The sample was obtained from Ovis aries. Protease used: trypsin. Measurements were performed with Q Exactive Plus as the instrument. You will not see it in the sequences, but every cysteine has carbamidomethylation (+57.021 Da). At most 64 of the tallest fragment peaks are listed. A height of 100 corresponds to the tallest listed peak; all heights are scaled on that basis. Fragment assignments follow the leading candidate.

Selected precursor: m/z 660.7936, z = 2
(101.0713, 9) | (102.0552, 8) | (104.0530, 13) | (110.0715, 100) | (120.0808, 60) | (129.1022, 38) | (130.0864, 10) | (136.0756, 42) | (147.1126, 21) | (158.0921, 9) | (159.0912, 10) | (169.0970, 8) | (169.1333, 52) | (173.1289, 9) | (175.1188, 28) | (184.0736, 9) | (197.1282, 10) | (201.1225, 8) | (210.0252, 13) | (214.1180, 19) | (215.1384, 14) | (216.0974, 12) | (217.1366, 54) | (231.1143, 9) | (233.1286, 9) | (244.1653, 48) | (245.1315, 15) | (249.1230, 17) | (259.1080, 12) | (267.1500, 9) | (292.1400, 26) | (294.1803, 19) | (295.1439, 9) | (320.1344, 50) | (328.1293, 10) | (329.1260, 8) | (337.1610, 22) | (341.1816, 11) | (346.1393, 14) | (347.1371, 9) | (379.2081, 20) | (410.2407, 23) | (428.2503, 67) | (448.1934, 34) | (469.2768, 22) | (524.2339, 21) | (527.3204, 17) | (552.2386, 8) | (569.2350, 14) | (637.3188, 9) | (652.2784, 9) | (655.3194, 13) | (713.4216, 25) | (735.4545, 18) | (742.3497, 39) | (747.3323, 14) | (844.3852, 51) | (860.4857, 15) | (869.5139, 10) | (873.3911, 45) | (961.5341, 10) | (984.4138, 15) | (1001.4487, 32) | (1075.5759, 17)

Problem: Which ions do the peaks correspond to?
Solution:
- Q immonium, 101.0713
- E immonium, 102.0552
- M immonium, 104.0530
- H immonium, 110.0715
- F immonium, 120.0808
- y1-NH3, 158.0921
- y1, 175.1188
- a3, 292.1400
- b3, 320.1344
- internal QMS-H2O, 329.1260
- internal AHQ, 337.1610
- internal QMS, 347.1371
- y3, 379.2081
- b4, 448.1934
- parent-NH3²⁺, 652.2784
- y5, 655.3194
- y6, 742.3497
- y7, 873.3911
- y8-NH3, 984.4138
- y8, 1001.4487

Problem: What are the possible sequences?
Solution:
#1 [Gln->pyro-Glu]-QAHQMSFEGFR - 0.99
Likely also present: IMNTFSVVPSPK, charge 2, m/z 660.35; its peaks: y1 147.1126, y2 244.1653, b2 245.1315, y4 428.2503, y5 527.3204, y7 713.4216, y8 860.4857, y9 961.5341, y10 1075.5759